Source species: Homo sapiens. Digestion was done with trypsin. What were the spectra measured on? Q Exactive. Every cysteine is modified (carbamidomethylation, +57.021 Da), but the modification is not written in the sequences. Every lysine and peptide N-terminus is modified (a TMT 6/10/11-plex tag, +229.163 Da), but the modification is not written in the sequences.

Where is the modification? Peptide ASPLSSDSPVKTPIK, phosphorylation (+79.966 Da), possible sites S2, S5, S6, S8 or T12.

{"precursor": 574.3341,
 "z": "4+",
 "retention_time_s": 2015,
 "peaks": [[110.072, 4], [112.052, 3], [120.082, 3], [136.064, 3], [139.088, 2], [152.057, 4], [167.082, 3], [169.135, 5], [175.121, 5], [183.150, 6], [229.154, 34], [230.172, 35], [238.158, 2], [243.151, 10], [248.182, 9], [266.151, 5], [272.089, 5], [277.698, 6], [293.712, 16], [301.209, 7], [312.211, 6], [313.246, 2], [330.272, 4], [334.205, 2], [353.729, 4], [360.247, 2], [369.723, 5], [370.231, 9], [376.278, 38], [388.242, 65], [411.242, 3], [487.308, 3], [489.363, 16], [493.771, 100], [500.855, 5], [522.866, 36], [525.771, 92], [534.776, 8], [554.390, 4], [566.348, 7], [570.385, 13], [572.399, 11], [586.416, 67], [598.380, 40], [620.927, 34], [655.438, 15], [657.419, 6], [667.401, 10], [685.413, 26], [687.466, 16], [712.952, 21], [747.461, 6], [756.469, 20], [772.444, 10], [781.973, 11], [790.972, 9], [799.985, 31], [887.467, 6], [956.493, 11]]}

Checked against b6 at 772.444 and b7 at 887.467: S8 fits, no fit for S6. S8 fits b5 at 685.413, b6 at 772.444 and b7 at 887.467; the alternative, S5, fails to. When tested against y5²⁺ at 522.866, y7²⁺ at 620.927 and y4 at 687.466, the placement at S8 holds and the placement at T12 does not. site: S8 | peptide: ASPLSSDS(ph)PVKTPIK.

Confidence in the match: firm, 99%
Identified fragments: 376.278 y1, 489.363 y2, 586.416 y3, 293.712 y3²⁺, 687.466 y4, 522.866 y5²⁺, 572.399 y6²⁺, 620.927 y7²⁺, 301.209 b1, 388.242 b2, 598.380 b4, 685.413 b5, 772.444 b6, 887.467 b7, 655.438 y8-H3PO4²⁺, 712.952 y9-H3PO4²⁺, 756.469 y10-H3PO4²⁺, 799.985 y11-H3PO4²⁺, 370.231 b2-H2O, 667.401 b5-H2O, 956.493 b8-H3PO4, 360.247 a2, 570.385 a4, 657.419 a5, 554.390 internal PVK, 230.172 intact tag